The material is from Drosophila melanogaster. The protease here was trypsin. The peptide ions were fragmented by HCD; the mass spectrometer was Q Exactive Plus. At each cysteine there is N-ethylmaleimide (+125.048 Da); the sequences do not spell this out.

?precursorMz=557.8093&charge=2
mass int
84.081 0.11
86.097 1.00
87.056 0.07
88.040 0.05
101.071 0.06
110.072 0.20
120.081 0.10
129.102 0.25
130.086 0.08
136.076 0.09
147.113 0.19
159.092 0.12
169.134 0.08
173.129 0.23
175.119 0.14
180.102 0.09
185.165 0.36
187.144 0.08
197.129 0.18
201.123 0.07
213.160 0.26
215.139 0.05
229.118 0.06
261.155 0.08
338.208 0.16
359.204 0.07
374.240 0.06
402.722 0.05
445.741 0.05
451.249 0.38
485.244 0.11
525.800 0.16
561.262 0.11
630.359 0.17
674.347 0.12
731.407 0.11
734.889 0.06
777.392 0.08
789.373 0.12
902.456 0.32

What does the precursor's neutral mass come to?
Neutral mass: 1113.604 Da; formula: (m/z − 1.00728) × 2.

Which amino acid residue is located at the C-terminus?
It is arginine (R).

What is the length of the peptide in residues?
Residues: 10.

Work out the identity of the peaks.
175.12,y1 +R
359.20,y3 +SP
561.26,y5 +SD
674.35,y6 +I
789.37,y7 +D
902.46,y8 +I
213.16,b2 +LV
185.17,a2
173.13,internal-IS-CO
201.12,internal-IS
229.12,internal-ID
86.10,immonium L/I
88.04,immonium D

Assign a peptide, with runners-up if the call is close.
LVIDISDSPR (0.99)

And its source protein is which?
Pebble, isoform B (pbl, Q8IQ97), residues 1128 to 1137 (other genes whose proteins hold it: 1).

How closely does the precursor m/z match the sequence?
Calculated m/z 557.8088 implies an error of +0.9 ppm.

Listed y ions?
y1, y3, y5, y6, y7 and y8.

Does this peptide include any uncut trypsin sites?
No missed sites.